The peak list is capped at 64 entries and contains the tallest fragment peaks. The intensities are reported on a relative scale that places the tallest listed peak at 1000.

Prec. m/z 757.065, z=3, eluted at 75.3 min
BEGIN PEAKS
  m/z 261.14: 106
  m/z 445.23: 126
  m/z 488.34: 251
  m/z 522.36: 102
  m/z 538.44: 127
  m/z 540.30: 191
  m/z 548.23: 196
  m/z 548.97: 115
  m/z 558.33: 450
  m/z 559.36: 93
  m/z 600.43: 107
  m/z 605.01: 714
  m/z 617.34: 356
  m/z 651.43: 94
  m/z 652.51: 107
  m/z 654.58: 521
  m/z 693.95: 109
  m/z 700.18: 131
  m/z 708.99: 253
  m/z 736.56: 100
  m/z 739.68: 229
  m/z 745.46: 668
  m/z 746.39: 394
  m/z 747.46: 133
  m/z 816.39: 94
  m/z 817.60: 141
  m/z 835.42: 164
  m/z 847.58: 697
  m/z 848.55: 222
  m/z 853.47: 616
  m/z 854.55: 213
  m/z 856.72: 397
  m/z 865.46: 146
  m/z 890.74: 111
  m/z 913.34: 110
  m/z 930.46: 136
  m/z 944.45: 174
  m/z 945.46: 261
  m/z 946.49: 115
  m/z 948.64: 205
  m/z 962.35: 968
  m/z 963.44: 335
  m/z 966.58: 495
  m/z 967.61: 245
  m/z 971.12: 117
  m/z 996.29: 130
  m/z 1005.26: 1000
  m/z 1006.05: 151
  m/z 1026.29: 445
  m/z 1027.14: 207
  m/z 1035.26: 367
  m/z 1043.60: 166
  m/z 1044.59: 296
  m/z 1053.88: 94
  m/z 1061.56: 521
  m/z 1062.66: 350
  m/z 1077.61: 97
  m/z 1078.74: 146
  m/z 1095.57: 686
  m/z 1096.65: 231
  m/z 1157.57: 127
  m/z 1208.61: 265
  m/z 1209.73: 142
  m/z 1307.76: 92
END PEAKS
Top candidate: LSEDLPVVIEIVDTEENLNK - 99%
Modified residues: none
Molecular formula: C99H165N23O37
Theoretical neutral mass: 2268.1737 Da
Matched intensity: 75%
Cleavages seen: 13 of 19
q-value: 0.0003
Observed mass: 2268.173 Da
Residues whose order the peaks leave open: E3-D4, P6-V8, D13-T14, N17-L18, N19-K20
Interpreted peaks:
  1005.26 b18++
  962.35 y8
  605.01 b11++
  847.58 y7 or y15-H2O++
  1095.57 b10
  853.47 b8
  1061.56 y9
  654.58 b12++
  966.58 b9
  558.33 b5
  856.72 y15++
  746.39 y6
  1035.26 y18++
  617.34 y5
  1062.66 y9 isotope
  963.44 y8 isotope
  1208.61 b11
  945.46 y8-NH3
  708.99 y12++
  488.34 y4
  967.61 b9 isotope
  1096.65 b10 isotope
  854.55 b8 isotope
  948.64 b17++ or b9-H2O
  548.23 b10++
  540.30 b5-H2O
  944.45 y8-H2O
  835.42 b8-H2O
  1078.74 y19++
  1209.73 b11 isotope
  747.46 y6 isotope
  1157.57 y10-NH3
  445.23 b4
  946.49 y8-NH3 isotope
  913.34 y16++
  652.51 y11++
  261.14 y2
  1077.61 b10-H2O
  559.36 b5 isotope
  1307.76 b12

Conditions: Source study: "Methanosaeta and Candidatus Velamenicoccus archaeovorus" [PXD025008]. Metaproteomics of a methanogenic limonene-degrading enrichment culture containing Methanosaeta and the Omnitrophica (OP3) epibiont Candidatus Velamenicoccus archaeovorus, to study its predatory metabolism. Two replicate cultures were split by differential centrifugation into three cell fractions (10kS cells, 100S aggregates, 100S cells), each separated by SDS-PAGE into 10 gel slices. Recorded for this sample: run type: fraction series; organism: Methanosaeta and Candidatus Velamenicoccus archaeovorus (enrichment culture); material: cells; medium: methanogenic medium with limonene as carbon source; fraction: gel slice 10. Protease: trypsin. Fragmentation was carried out by CID, with LTQ Orbitrap Velos as the instrument. The fragment scans are low resolution (about ±0.5 m/z).